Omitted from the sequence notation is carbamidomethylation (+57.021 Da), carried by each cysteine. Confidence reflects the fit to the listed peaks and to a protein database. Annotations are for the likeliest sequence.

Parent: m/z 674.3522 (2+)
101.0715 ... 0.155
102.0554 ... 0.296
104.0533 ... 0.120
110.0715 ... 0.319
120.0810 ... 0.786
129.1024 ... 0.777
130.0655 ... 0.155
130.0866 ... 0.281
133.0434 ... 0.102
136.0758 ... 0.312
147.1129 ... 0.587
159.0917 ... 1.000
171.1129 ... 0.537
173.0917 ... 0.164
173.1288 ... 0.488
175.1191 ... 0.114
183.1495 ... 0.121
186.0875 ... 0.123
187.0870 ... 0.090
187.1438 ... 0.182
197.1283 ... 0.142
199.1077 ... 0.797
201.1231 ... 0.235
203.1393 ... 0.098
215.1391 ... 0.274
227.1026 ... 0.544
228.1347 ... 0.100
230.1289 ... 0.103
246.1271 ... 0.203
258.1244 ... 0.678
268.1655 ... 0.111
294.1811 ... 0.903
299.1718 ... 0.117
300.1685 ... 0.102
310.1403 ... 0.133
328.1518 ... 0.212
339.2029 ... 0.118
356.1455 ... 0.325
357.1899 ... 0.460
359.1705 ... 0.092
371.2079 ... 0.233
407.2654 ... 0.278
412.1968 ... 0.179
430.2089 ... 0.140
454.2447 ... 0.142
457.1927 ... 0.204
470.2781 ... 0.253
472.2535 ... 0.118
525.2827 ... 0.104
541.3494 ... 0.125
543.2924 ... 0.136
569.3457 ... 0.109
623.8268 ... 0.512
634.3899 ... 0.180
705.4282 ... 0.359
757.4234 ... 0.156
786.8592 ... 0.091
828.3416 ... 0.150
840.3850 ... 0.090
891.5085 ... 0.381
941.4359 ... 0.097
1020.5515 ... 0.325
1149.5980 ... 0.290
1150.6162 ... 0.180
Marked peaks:
159.09: imm W
294.18: y(2)
199.11: b(2)
120.08: imm F
129.10: y(1)-H2O
258.12: internal-WA
147.11: y(1)
227.10: internal-PE
171.11: a(2)
623.83: y(10)++
891.51: y(7)
705.43: y(6)
1020.55: y(8)
356.15: internal-PEE
102.06: imm E
1149.60: y(9)
130.09: y(1)-NH3
407.27: y(3)
328.15: b(3)
457.19: b(4)
634.39: y(5)
310.14: b(3)-H2O
186.09: internal-AN
299.17: internal-ANI
230.13: internal-WA-CO
228.13: internal-NI
941.44: b(8)
Proposed sequence: TPEEWANIIFK
Estimated confidence: 99%
Modifications: none; Chemical formula: C64H94N14O18; Monoisotopic mass: 1346.6871 Da; Intensity explained: 63%; Bonds covered: 9 of 10; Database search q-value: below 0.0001; Protein: Vacuolar protein-sorting-associated protein 25 (NEMVEDRAFT_v1g161954, A7RRM9); Taxon: Nematostella vectensis; Precursor neutral mass: 1346.690 Da; Order taken from the database: N7-I8

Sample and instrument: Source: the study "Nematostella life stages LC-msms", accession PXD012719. The sample is from Nematostella vectensis. The study compares proteomes, especially toxin abundances, across life stages of the sea anemone Nematostella vectensis. Unfertilized eggs (4 replicates) were re-run separately from other stages to avoid carry-over of abundant adult toxins, and one adult female sample was re-run for comparability with the earlier dataset. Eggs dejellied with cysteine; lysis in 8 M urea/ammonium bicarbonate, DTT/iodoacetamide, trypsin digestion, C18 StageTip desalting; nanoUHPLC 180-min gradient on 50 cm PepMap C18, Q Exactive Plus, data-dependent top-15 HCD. Protease used: trypsin. Frag. method: HCD.